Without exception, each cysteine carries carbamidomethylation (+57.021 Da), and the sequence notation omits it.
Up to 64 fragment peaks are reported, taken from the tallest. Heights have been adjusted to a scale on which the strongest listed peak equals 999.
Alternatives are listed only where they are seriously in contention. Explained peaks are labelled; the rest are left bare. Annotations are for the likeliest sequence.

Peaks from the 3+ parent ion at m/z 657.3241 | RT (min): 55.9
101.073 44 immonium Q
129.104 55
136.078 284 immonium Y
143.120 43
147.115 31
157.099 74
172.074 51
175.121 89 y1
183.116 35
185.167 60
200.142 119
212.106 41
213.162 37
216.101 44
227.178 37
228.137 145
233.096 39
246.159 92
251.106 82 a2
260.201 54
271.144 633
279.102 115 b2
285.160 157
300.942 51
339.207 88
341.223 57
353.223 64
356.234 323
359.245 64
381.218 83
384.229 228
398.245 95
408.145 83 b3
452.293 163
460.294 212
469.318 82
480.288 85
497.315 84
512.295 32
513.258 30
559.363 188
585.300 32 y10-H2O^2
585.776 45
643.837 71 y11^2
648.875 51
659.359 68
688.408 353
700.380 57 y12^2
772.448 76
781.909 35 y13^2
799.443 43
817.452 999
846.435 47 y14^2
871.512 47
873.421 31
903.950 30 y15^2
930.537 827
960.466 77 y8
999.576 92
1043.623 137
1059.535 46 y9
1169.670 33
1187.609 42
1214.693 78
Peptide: YDEYLVQVSHDFEGLR
Confidence: 90%
Modified residues: none; Mass error: +14.6 ppm; Cleavages seen: 8 of 15; Organism: Carnobacterium maltaromaticum; Order taken from the database: V6-Q7, S9-L15
Probable second peptide in the scan: VGNLLEEVTIAR, charge 2, m/z 657.39; its peaks: b2 157.099, y2 246.159, b3 271.144, y3 359.245, b4 384.229, y4 460.294, b5 497.315, y5 559.363, y6 688.408, y7 817.452, y8 930.537, y9 1043.623, y11 1214.693

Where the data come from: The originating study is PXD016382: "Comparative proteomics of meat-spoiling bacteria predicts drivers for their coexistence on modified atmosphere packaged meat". Conditions of this sample: material: bacterial cells; medium: meat simulation medium; time: exponential growth phase. The proteins were cleaved with trypsin. Spectra were acquired by HCD fragmentation; the instrument was Q Exactive HF-X.